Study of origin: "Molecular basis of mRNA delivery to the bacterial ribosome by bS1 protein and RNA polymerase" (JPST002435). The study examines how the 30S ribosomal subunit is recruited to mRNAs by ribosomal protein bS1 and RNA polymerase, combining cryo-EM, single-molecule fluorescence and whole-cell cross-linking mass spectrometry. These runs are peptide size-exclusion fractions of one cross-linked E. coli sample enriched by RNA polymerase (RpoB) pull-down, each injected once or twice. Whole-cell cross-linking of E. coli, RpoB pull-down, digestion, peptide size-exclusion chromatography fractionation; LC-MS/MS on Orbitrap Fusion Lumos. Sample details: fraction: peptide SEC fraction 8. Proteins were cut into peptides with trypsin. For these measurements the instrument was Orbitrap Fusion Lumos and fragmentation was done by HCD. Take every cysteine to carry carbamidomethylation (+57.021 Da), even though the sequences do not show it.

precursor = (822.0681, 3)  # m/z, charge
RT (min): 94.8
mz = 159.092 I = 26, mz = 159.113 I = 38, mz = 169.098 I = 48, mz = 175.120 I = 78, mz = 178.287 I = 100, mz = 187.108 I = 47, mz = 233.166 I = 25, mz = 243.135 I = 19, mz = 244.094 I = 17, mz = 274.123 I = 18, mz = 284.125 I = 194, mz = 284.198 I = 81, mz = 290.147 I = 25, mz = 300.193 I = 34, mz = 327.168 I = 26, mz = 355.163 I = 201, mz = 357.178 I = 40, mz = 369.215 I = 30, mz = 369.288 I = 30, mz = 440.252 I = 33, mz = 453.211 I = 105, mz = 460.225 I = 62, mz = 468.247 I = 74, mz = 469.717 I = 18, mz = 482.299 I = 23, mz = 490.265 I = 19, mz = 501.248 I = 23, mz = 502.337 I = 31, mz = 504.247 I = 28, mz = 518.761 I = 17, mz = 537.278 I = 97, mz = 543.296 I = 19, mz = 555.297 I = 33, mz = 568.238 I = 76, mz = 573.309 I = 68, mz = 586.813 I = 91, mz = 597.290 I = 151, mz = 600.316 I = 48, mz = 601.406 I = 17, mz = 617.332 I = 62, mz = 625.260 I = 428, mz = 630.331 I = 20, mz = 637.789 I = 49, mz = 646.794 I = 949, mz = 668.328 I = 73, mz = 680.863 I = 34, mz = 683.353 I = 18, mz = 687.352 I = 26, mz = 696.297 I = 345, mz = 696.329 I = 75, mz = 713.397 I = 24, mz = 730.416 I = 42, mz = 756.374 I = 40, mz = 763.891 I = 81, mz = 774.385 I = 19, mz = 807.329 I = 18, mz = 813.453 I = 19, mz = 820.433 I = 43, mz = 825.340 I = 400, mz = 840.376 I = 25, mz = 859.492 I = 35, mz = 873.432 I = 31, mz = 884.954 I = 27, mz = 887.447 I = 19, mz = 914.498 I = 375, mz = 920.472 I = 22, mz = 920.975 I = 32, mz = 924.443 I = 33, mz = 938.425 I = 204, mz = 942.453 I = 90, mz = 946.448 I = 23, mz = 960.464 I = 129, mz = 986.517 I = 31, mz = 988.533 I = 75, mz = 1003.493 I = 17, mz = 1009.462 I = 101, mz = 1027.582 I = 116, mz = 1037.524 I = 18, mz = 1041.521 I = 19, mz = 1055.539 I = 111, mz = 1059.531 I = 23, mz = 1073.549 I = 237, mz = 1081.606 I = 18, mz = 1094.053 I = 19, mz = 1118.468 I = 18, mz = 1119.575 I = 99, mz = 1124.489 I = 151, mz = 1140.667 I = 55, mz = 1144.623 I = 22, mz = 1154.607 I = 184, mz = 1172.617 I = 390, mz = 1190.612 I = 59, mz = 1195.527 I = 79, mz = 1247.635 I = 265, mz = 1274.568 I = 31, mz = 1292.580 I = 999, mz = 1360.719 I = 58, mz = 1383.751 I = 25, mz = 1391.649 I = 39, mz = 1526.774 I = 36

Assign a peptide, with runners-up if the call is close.
SVLCIGGSWLVPADALEAGDYDR
ID confidence: 0.99

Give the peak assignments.
175.120 [y1], 290.147 [y2], 453.211 [y3], 568.238 [y4], 625.260 [y5], 696.297 [y6], 825.340 [y7], 938.425 [y8], 469.717 [y8²⁺], 1009.462 [y9], 1124.489 [y10], 1195.527 [y11], 1292.580 [y12], 646.794 [y12²⁺], 1391.649 [y13], 696.329 [y13²⁺], 946.448 [y18²⁺], 187.108 [b2], 300.193 [b3], 460.225 [b4], 573.309 [b5], 630.331 [b6], 687.352 [b7], 774.385 [b8], 960.464 [b9], 1073.549 [b10], 1172.617 [b11], 1526.774 [b15], 807.329 [y7-H2O], 1274.568 [y12-H2O], 637.789 [y12-H2O²⁺], 169.098 [b2-H2O], 555.297 [b5-H2O], 756.374 [b8-H2O], 942.453 [b9-H2O], 1055.539 [b10-H2O], 1154.607 [b11-H2O], 159.113 [a2], 1144.623 [a11], 243.135 [int(LE)], 244.094 [int(AGD)], 274.123 [int(LC)], 284.125 [int(PAD)], 355.163 [int(PADA)], 468.247 [int(PADAL)], 597.290 [int(PADALE)], 159.092 [immonium W]

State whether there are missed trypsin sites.
No missed sites.

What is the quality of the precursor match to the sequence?
The m/z calculates to 822.0653, so the error is +3.4 ppm.

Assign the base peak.
At m/z 1292.580 the ion is y12, which denotes the last 12 residues (PADALEAGDYDR), charge 1+.

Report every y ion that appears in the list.
y1, y2, y3, y4, y5, y6, y7, y8, y9, y10, y11, y12, y13 and y18.